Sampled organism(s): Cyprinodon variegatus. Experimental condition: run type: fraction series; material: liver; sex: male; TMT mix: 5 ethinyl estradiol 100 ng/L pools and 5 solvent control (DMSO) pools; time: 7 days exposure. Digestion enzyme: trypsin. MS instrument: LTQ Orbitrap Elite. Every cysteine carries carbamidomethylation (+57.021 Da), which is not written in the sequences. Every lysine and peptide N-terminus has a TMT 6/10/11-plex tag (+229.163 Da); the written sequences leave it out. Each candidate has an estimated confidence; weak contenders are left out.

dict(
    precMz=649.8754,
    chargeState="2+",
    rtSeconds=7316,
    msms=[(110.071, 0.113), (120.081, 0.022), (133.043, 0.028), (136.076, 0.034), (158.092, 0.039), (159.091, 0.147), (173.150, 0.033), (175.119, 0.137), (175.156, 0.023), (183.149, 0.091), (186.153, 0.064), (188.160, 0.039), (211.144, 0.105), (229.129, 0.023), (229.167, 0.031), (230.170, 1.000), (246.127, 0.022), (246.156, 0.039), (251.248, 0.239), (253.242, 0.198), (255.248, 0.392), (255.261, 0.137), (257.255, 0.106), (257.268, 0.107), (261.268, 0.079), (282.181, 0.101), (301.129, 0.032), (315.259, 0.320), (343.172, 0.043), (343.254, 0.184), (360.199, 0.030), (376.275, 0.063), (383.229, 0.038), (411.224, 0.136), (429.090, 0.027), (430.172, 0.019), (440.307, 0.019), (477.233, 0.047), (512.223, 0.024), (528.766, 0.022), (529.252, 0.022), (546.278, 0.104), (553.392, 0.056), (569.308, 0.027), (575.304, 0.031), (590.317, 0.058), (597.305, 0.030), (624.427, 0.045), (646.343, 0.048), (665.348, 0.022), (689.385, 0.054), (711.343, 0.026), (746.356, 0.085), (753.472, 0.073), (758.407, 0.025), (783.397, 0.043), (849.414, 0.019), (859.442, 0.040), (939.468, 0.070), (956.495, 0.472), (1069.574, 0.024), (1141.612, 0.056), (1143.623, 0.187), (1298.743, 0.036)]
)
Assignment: IPLAEWNAR (99%)
Mods: only the fixed ones | Chemical formula: C57[13C]4H96N15[15N]O15 | Monoisotopic mass: 1297.7346 Da | Error: +1.3 ppm | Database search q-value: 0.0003 | Protein: Mitochondrial-processing peptidase subunit beta (A0A3Q2CQY4) | Organism: Cyprinodon variegatus | Residues whose order the peaks leave open: none
Fragment matches:
mz,ion
230.170,cleaved tag
956.495,y8
315.259,a1
343.254,b1
159.091,imm. W
175.119,y1
411.224,int(PLAE)
546.278,y4
282.181,int(PLA)
746.356,y6
753.472,b5
939.468,y8-NH3
553.392,b3
624.427,b4
343.172,y3-NH3
859.442,y7
246.156,y2
158.092,y1-NH3
1298.743,precursor
597.305,int(PLAEW)
360.199,y3
711.343,int(PLAEWN)
229.129,y2-NH3
529.252,y4-NH3
430.172,int(EWN)
440.307,b2